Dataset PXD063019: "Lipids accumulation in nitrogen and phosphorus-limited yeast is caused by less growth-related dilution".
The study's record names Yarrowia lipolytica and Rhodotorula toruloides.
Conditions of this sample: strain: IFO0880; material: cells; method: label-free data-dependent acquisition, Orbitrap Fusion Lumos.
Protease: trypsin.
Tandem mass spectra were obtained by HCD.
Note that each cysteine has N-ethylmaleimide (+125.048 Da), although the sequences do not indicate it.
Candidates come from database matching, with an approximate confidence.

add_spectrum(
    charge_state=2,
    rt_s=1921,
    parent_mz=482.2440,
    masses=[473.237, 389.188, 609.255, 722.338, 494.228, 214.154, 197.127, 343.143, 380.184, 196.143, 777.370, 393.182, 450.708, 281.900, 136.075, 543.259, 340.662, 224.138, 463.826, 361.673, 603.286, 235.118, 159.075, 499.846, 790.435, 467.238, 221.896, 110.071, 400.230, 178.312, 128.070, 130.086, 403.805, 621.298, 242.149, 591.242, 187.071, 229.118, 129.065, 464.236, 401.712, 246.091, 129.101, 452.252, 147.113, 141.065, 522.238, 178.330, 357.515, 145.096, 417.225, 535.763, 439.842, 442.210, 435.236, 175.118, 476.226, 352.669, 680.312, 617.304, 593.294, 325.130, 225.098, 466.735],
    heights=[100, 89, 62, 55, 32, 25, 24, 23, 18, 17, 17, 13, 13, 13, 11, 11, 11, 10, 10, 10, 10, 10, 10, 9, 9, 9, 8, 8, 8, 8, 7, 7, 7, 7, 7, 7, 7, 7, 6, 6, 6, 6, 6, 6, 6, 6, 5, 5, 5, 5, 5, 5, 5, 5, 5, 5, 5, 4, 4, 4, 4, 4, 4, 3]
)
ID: QLTEMDVK (80%)
Observed mass: 962.473 Da
Ion assignments: {"473.24": "precursor-H2O^2+", "722.34": "y6", "214.15": "a2", "224.14": "b2-H2O", "361.67": "y6^2+", "603.29": "b5", "130.09": "y1-NH3", "242.15": "b2", "129.10": "y1-H2O", "147.11": "y1", "352.67": "y6-H2O^2+"}